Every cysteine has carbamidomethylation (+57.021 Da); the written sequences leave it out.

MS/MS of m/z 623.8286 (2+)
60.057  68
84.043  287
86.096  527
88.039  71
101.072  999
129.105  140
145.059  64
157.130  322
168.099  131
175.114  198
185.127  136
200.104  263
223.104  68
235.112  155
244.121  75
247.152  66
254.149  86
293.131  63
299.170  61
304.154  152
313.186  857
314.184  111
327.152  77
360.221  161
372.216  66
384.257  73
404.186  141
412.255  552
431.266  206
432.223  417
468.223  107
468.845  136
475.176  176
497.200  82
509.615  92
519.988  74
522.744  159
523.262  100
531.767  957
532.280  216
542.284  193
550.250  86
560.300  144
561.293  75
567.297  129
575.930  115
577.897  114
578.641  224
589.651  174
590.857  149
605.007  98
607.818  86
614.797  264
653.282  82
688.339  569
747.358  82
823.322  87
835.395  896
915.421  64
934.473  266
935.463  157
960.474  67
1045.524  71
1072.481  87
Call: LAQVFQQQER
Assignment confidence: 0.99
Theoretical neutral mass: 1245.6466 Da
Mass error: -3.2 ppm
Cleavages seen: 6 of 9
Observed mass: 1245.643 Da
Order taken from the database: Q8-R10
Annotation:
y3 432.22
y5 688.34
y6 835.40
y7 934.47
y8++ 531.77
y9++ 567.30
b2 185.13
b3 313.19
b4 412.26
y8-NH3 1045.52
y8-NH3++ 523.26
a4 384.26
int(AQ) 200.10
int(AQV) 299.17
imm(E-H2O) 84.04
imm(L/I) 86.10
imm(Q) 101.07

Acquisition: Sample source (organism): Haloferax mediterranei ATCC 33500. The digest was prepared with trypsin. Peptide fragmentation: CID.